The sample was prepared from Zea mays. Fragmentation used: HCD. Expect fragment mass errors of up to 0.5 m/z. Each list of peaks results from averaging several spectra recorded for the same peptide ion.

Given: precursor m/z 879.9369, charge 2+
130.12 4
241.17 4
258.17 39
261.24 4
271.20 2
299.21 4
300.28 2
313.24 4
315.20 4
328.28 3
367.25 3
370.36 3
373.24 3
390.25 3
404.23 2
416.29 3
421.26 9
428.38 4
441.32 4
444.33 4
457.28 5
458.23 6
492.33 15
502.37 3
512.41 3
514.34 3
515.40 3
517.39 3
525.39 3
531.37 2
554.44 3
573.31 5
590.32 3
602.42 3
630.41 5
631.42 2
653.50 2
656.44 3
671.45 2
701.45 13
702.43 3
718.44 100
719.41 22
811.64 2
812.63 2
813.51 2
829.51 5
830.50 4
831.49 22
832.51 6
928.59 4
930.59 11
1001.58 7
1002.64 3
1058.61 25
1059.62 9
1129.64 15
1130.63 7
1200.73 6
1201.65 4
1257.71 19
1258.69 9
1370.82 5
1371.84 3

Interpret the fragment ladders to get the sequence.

Precursor m/z = 879.9369, charge = 2+, neutral mass = 1757.859 Da.

Beginning at water plus a proton (19.018), read the y ions from the C-terminus:
y2 261.24: +242.22 = tentatively E + L/I, or K/Q + N, order unknown
y? 421.26: +160.02 = tentatively C + G, order unknown
y? 492.33: +71.07 = A
y? 718.44: +226.11 = tentatively E + P, or L/I + L/I, order unknown
y? 831.49: +113.05 = L/I
y? 930.59: +99.10 = V
y? 1001.58: +70.99 = A
y? 1058.61: +57.03 = G
y? 1129.64: +71.03 = A
y? 1200.73: +71.09 = A
y? 1257.71: +56.98 = G
y? 1370.82: +113.11 = L/I
How far from the last y ion to MH+? 388.05 = unidentified residues

Starting from a proton (1.007), the b series reads from the N-terminus:
b2 258.17: +257.16 = tentatively A + W, or E + K/Q, or R + T, order unknown
b4 502.37: +244.20 = tentatively D + E, or F + P, or L/I + M, or M(+15.99) + P, order unknown
b? 630.41: +128.04 = tentatively K/Q, or A + G, order unknown
b? 701.45: +71.04 = A
b? 829.51: +128.06 = tentatively K/Q, or A + G, order unknown
b? 928.59: +99.08 = V

Joining the ladders at b 258.17 and y 1370.82: 130.88 = M

What the steps support is [257.16 Da]MLGAAGAVL[226.11 Da]A[160.02 Da][242.22 Da]; they leave the rest open. Any L could be I.

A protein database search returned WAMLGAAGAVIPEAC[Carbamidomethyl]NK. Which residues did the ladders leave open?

WA accounts for the 257.16 gap (calc. 257.116).
PE accounts for the 226.11 gap (calc. 226.095).
C[Carbamidomethyl] accounts for the 160.02 gap (calc. 160.031).
NK accounts for the 242.22 gap (calc. 242.138).
The peptide's calculated mass is 1757.859 Da.

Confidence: very strong, 99%
Peak assignments:
mz,ion
718.44,y6+
258.17,b2+
1058.61,y10+
719.41,y6+ M+1
831.49,y7+
1257.71,y13+
1129.64,y11+
492.33,y4+
701.45,b7+
930.59,y8+
421.26,y3+
1258.69,y13+ M+1
1059.62,y10+ M+1
1001.58,y9+
1130.63,y11+ M+1
832.51,y7+ M+1
1200.73,y12+
630.41,b6+
1370.82,y14+
829.51,b9+
928.59,b10+
261.24,y2+
130.12,y1-NH3+
830.50,b9+ M+1
1201.65,y12+ M+1
702.43,b7+ M+1
602.42,a6+
502.37,b4+
1002.64,y9+ M+1
1371.84,y14+ M+1
813.51,y7-H2O+
404.23,y3-NH3+
531.37,a5+
811.64,b9-H2O+
631.42,b6+ M+1